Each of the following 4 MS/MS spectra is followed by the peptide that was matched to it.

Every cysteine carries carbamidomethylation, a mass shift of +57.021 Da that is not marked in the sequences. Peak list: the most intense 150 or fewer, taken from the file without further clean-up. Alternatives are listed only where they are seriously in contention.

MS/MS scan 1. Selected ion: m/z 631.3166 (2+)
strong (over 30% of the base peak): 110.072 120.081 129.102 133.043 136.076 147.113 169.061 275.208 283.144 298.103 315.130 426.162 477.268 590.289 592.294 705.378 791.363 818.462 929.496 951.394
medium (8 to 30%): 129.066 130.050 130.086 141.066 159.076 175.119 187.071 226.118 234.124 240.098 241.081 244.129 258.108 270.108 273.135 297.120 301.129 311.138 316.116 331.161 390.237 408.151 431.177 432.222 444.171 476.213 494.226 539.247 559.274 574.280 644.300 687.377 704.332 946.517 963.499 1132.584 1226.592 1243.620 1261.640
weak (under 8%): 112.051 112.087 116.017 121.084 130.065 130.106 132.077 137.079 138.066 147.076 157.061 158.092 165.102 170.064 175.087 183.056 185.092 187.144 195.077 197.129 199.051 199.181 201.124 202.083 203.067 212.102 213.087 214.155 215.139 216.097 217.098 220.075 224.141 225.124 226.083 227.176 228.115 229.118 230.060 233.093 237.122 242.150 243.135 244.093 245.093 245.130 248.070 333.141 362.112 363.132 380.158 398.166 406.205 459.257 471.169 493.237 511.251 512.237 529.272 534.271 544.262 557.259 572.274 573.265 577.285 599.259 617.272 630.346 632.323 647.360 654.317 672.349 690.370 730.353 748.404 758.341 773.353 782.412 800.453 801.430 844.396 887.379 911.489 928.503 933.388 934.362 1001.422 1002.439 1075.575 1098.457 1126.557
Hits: {"EGEQLLDSDKK": "confident"}
Monoisotopic mass: 1260.6198 Da | Matched intensity: 50% | Order not fixed by the main ion series: none
Peaks accounted for:
| m/z | ion |
|---|---|
| 147.113 | y1 |
| 275.208 | y2 |
| 390.237 | y3 |
| 477.268 | y4 |
| 592.294 | y5 |
| 705.378 | y6 |
| 818.462 | y7 |
| 946.517 | y8 |
| 1132.584 | y10 |
| 187.071 | b2 |
| 316.116 | b3 |
| 444.171 | b4 |
| 557.259 | b5 |
| 129.102 | y1-H2O |
| 130.086 | y1-NH3 |
| 459.257 | y4-H2O |
| 574.280 | y5-H2O |
| 800.453 | y7-H2O |
| 801.430 | y7-NH3 |
| 928.503 | y8-H2O |
| 929.496 | y8-NH3 |
| 169.061 | b2-H2O |
| 298.103 | b3-H2O |
| 426.162 | b4-H2O |
| 539.247 | b5-H2O |
| 159.076 | a2 |
| 199.181 | LL-CO internal |
| 201.124 | LD-CO internal |
| 203.067 | DS internal |
| 214.155 | QL-CO internal |
| 227.176 | LL internal |
| 229.118 | LD internal |
| 240.098 | EQ-H2O internal |
| 242.150 | QL internal |
| 244.129 | DK internal |
| 258.108 | EQ internal |
| 297.120 | GEQ-H2O internal |
| 315.130 | GEQ internal |
| 331.161 | SDK internal |
| 431.177 | LDSD internal |
| 170.064 | b2-H2O M+1 |
| 245.130 | DK internal M+1 |

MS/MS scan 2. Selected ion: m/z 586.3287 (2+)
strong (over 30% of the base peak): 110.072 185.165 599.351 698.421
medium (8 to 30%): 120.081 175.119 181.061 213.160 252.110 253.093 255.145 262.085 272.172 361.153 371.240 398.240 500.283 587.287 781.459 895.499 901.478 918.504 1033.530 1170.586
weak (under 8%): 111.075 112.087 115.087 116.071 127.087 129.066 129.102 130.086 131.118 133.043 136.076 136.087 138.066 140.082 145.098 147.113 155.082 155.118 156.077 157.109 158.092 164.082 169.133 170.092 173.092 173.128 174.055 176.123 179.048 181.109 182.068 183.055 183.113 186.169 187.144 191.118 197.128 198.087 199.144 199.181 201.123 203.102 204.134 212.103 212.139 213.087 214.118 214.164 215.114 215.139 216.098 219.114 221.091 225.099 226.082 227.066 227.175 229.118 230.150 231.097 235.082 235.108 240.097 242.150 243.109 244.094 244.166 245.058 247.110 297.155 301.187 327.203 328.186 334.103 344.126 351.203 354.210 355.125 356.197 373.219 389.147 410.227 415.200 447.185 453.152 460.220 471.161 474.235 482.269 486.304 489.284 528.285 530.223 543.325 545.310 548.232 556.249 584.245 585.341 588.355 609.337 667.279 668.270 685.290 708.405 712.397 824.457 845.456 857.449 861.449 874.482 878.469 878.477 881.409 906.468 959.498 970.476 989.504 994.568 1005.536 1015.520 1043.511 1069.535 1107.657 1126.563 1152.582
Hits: {"LVNM[Oxidation]VVEVPR": "confident"}
Monoisotopic mass: 1170.6431 Da | Matched intensity: 36% | Order not fixed by the main ion series: L1-V2
Peaks accounted for:
| m/z | ion |
|---|---|
| 175.119 | y1 |
| 272.172 | y2 |
| 371.240 | y3 |
| 500.283 | y4 |
| 599.351 | y5 |
| 698.421 | y6 |
| 845.456 | y7 |
| 959.498 | y8 |
| 213.160 | b2 |
| 327.203 | b3 |
| 474.235 | b4 |
| 157.109 | y1-H2O |
| 158.092 | y1-NH3 |
| 255.145 | y2-NH3 |
| 354.210 | y3-NH3 |
| 482.269 | y4-H2O |
| 781.459 | y7-CH4SO |
| 895.499 | y8-CH4SO |
| 994.568 | y9-CH4SO |
| 185.165 | a2 |
| 328.186 | VVE internal |
| 361.153 | VNM[Oxidation] internal |
| 460.220 | VNM[Oxidation]V internal |
| 112.087 | R-NH3 immonium |
| 176.123 | y1 M+1 |
| 186.169 | a2 M+1 |
| 214.164 | b2 M+1 |

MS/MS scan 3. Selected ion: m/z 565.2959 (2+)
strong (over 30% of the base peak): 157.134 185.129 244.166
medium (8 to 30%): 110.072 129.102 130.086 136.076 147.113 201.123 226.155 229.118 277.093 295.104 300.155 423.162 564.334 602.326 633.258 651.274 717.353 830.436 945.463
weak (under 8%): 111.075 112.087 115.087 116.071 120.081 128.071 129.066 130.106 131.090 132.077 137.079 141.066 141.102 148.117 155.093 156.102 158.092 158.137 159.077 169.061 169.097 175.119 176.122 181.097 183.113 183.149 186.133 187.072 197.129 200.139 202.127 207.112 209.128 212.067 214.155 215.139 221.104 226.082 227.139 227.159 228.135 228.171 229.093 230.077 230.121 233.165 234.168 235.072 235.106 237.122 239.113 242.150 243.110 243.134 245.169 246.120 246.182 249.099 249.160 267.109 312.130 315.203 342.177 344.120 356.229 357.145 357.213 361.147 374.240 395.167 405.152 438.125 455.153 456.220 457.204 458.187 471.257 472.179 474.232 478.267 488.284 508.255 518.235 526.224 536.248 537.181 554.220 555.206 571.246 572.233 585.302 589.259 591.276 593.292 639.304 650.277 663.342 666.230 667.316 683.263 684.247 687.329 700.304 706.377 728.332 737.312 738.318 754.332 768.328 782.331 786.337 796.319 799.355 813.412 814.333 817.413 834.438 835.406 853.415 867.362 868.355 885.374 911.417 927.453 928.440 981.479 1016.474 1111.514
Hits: {"ALDIDNNQVK": "confident"}
Monoisotopic mass: 1128.5775 Da | Matched intensity: 51% | Order not fixed by the main ion series: A1-L2
Peaks accounted for:
| m/z | ion |
|---|---|
| 147.113 | y1 |
| 246.182 | y2 |
| 374.240 | y3 |
| 488.284 | y4 |
| 602.326 | y5 |
| 717.353 | y6 |
| 830.436 | y7 |
| 945.463 | y8 |
| 185.129 | b2 |
| 300.155 | b3 |
| 129.102 | y1-H2O |
| 130.086 | y1-NH3 |
| 228.171 | y2-H2O |
| 356.229 | y3-H2O |
| 357.213 | y3-NH3 |
| 471.257 | y4-NH3 |
| 585.302 | y5-NH3 |
| 813.412 | y7-NH3 |
| 927.453 | y8-H2O |
| 928.440 | y8-NH3 |
| 157.134 | a2 |
| 200.139 | QV-CO internal |
| 201.123 | LD-CO internal |
| 228.135 | QV internal |
| 229.093 | NN internal |
| 229.118 | LD internal |
| 230.077 | DN internal |
| 243.110 | NQ internal |
| 342.177 | NQV internal |
| 344.120 | DNN internal |
| 456.220 | NNQV internal |
| 457.204 | IDNN internal |
| 458.187 | DIDN internal |
| 472.179 | DNNQ internal |
| 130.106 | y1-H2O M+1 |
| 131.090 | y1-NH3 M+1 |
| 148.117 | y1 M+1 |
| 158.137 | a2 M+1 |
| 186.133 | b2 M+1 |
| 202.127 | LD-CO internal M+1 |
| 230.121 | LD internal M+1 |

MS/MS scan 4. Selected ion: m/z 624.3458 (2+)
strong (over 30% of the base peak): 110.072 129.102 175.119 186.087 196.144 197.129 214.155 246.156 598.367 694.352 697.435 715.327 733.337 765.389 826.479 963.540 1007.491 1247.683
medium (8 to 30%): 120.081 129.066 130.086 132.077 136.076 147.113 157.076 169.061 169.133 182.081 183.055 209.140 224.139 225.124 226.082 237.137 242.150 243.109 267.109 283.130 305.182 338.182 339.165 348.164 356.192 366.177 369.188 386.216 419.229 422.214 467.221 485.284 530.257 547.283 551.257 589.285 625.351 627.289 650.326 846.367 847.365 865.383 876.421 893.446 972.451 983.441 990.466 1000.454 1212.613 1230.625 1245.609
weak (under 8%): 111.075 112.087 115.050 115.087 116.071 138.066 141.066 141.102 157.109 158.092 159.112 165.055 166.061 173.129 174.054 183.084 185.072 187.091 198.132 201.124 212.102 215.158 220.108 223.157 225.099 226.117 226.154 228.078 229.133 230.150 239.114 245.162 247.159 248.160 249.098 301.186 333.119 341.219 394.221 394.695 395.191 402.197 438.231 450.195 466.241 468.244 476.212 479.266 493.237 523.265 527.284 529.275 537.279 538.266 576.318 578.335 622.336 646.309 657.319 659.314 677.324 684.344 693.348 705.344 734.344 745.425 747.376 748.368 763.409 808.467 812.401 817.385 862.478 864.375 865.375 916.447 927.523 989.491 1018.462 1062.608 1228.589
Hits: {"GQVHEVIVPNR": "confident"}
Monoisotopic mass: 1246.6782 Da | Matched intensity: 32% | Order not fixed by the main ion series: G1-Q2, P9-N10
Peaks accounted for:
| m/z | ion |
|---|---|
| 175.119 | y1 |
| 386.216 | y3 |
| 485.284 | y4 |
| 598.367 | y5 |
| 697.435 | y6 |
| 826.479 | y7 |
| 963.540 | y8 |
| 1062.608 | y9 |
| 186.087 | b2 |
| 422.214 | b4 |
| 551.257 | b5 |
| 650.326 | b6 |
| 763.409 | b7 |
| 862.478 | b8 |
| 157.109 | y1-H2O |
| 369.188 | y3-NH3 |
| 808.467 | y7-H2O |
| 169.061 | b2-NH3 |
| 158.092 | a2 |
| 394.221 | a4 |
| 523.265 | a5 |
| 1247.683 | precursor |
| 348.164 | VHE-H2O internal |
| 366.177 | VHE internal |
| 110.072 | H immonium |
| 112.087 | R-NH3 immonium |
| 111.075 | H immonium M+1 |
| 187.091 | b2 M+1 |

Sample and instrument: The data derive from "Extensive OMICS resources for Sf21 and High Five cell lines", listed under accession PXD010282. Species in the dataset: Spodoptera frugiperda and Trichoplusia ni. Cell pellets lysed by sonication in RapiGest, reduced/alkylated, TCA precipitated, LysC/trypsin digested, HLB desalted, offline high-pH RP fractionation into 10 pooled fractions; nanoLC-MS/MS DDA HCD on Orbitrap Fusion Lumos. For digestion, trypsin was used. Charge deconvolution was applied to those fragments whose charge was readable.